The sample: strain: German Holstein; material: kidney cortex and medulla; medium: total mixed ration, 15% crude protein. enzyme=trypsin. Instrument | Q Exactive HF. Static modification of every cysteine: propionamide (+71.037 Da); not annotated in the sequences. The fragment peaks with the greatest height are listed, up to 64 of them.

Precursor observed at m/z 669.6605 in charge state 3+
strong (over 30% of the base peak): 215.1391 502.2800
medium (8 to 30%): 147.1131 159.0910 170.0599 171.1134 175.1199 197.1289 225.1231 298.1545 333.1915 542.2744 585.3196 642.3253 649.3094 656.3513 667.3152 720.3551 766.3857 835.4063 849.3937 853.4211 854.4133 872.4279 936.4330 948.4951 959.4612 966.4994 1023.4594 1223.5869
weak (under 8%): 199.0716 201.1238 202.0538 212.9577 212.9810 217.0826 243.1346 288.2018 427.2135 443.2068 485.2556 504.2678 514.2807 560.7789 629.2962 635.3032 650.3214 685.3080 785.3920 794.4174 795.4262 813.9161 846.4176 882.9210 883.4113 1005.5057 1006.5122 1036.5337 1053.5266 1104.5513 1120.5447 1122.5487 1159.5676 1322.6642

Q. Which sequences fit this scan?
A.
  ELGFTHVSLSSEAM[Oxidation]PMVR, probability 0.99

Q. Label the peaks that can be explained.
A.
171.1134,int. LG
175.1199,y1
199.0716,int. SE-H2O
201.1238,int. SL
215.1391,a2
217.0826,int. SE
225.1231,b2-H2O
243.1346,b2
427.2135,b8-H2O 2+
443.2068,int. GFTH
485.2556,y4-NH3
502.2800,y4
585.3196,y5-CH4SO
635.3032,b12-H2O 2+
649.3094,y5
656.3513,y6-CH4SO
667.3152,b6-H2O
720.3551,y6
766.3857,b7-H2O
849.3937,y7
853.4211,b8-H2O
854.4133,y15 2+
872.4279,y8-CH4SO
882.9210,y16 2+
936.4330,y8
959.4612,y9-CH4SO
966.4994,b9-H2O
1023.4594,y9
1053.5266,b10-H2O
1223.5869,y11
1322.6642,y12

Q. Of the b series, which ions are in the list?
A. b2.

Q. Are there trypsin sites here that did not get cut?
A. The peptide contains none.

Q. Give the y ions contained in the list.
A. y1, y4, y5, y6, y7, y8, y9, y11, y12, y15 and y16.

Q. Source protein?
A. 5-oxoprolinase (OPLAH, Q75WB5), residues 210 to 227.